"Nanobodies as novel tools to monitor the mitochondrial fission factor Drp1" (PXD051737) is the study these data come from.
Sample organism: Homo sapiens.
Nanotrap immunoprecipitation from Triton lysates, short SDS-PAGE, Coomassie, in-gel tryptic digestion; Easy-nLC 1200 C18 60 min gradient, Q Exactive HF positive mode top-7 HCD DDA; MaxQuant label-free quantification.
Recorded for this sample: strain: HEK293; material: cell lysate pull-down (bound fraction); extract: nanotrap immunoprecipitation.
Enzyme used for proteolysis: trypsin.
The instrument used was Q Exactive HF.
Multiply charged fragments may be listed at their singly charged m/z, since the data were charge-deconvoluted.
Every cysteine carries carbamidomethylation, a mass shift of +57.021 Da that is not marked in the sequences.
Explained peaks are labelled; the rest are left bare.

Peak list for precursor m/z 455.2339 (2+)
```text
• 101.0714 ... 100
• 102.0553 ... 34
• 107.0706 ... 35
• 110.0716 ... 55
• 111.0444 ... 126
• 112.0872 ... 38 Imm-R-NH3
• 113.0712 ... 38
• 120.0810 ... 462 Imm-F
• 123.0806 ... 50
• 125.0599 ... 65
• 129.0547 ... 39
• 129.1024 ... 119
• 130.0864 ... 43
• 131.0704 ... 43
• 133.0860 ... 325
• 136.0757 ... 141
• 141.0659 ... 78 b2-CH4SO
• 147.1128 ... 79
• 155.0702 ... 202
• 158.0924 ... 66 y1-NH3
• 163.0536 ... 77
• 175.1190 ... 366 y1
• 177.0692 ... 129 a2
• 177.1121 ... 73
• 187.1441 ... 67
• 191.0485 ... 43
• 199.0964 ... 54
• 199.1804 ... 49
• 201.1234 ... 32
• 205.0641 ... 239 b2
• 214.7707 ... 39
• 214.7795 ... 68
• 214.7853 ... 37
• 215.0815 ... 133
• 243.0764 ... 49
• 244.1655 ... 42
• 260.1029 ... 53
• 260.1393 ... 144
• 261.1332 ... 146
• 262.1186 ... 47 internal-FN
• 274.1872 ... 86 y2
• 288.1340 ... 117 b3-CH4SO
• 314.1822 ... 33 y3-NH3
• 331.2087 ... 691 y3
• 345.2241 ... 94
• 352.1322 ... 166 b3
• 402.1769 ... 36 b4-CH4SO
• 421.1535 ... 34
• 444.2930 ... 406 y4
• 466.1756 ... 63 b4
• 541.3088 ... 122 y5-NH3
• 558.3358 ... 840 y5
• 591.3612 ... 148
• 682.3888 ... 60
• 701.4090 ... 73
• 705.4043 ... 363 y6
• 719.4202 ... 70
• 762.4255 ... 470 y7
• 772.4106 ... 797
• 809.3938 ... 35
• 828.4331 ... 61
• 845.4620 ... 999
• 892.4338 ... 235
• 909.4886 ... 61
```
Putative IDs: {"M(+15.99)GFNIGVR": "confident"}
Calculated monoisotopic mass: 908.4538 Da
Mass error: -0.6 ppm
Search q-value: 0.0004
Source protein: Trafficking protein particle complex subunit 3 (TRAPPC3, O43617)
Protein positions: 47-54
Measured neutral mass: 908.453 Da
Residues the ladder does not order: none